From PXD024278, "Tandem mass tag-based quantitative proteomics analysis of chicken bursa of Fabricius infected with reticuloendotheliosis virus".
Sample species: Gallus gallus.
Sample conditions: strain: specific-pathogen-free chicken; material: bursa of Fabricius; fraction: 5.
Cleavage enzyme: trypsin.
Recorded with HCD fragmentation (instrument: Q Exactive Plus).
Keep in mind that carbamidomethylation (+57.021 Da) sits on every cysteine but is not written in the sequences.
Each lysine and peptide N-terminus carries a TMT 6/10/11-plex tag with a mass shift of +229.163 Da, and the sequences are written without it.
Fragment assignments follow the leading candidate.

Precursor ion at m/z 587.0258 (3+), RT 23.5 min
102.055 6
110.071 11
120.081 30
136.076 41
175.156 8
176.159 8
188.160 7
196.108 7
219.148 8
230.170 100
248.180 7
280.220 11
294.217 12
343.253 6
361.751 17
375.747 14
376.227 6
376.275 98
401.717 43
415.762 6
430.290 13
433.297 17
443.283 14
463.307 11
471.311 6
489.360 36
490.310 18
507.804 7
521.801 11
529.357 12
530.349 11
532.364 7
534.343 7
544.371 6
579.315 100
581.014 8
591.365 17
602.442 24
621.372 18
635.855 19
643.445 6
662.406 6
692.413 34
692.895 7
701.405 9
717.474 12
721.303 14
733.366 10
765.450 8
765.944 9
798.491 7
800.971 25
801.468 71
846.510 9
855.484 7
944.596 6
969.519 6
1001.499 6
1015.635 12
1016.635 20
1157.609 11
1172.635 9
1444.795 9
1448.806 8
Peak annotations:
376.28 → y1 +K
489.36 → y2 +L
602.44 → y3 +L
717.47 → y4 +D
846.51 → y5 +E
1172.64 → y7 +YY
294.22 → b1++ +K
375.75 → b2++ +Y
521.80 → b4++ +YE
1157.61 → b5 +D
579.32 → b5++
635.86 → b6++ +L
581.01 → p-H2O+++
102.06 → imm E
136.08 → imm Y
230.17 → intact tag
Call: KYYEDLLK
Certainty: 0.99
Precursor mass error: +1.1 ppm | Explained intensity: 45% | Taxon: Gallus gallus
Likely also present: ISVYYNEATGGK/3 at m/z 587.33, with y2 433.30, b3 529.36, y4 591.37, y5 662.41, b4 692.41, b5 855.48, b6 969.52